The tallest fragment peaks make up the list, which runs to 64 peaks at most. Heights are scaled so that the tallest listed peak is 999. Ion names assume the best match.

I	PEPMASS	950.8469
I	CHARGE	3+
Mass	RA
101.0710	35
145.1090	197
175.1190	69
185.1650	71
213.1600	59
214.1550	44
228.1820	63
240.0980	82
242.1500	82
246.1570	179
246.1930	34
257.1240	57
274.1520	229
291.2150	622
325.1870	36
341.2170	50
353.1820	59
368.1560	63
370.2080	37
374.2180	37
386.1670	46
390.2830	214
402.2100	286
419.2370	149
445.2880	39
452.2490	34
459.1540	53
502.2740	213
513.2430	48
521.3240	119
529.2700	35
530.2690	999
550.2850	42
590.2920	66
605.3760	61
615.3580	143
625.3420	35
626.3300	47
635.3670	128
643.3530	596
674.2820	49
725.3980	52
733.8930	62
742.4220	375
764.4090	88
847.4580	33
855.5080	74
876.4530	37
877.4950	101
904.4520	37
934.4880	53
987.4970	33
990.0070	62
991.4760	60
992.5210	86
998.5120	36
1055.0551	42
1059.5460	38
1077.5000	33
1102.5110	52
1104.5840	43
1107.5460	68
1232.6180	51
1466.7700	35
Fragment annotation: 291.2150 is y1 +K[+144.1021], 390.2830 is y2 +V, 521.3240 is y3 +M, 635.3670 is y4 +N, 764.4090 is y5 +E, 877.4950 is y6 +I, 992.5210 is y7 +D, 1107.5460 is y8 +D, 1466.7700 is y10 +SK[+144.1021], 733.8930 is y10^2+, 847.4580 is y13^2+ +GGL, 934.4880 is y15^2+ +SS, 998.5120 is y16^2+ +Q, 1055.0551 is y17^2+ +I, 1104.5840 is y18^2+ +V, 274.1520 is b1 +[+144.1021]-E, 402.2100 is b2 +Q, 530.2690 is b3 +Q, 643.3530 is b4 +I, 742.4220 is b5 +V, 855.5080 is b6 +I, 990.0070 is y16-NH3^2+, 513.2430 is b3-NH3, 625.3420 is b4-H2O, 626.3300 is b4-NH3, 725.3980 is b5-NH3, 246.1570 is a1, 374.2180 is a2, 502.2740 is a3, 615.3580 is a4, 185.1650 is internal IV-CO, 213.1600 is internal IV, 214.1550 is internal QI-CO, 242.1500 is internal QI, 257.1240 is internal QQ, 341.2170 is internal QIV, 370.2080 is internal QQI, 590.2920 is internal SK[+144.1021]DD, 101.0710 is immonium Q, 145.1090 is whole tag
Plausible peptides:
#1 [+144.1021]-EQQIVIQSSGGLSK[+144.1021]DDIENMVK[+144.1021] 99%
Chemical formula: C113[13C]9H208N31[15N]3O41S; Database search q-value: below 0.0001; Stretches of unproven order: G10-L12, S13-K14

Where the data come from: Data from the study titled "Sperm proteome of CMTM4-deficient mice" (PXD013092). The biological material was derived from Mus musculus. Sample details: material: sperm; itraq mix: Cmtm4 knockout and wild type. The proteins underwent trypsin digestion. Tandem mass spectra were obtained on Q Exactive.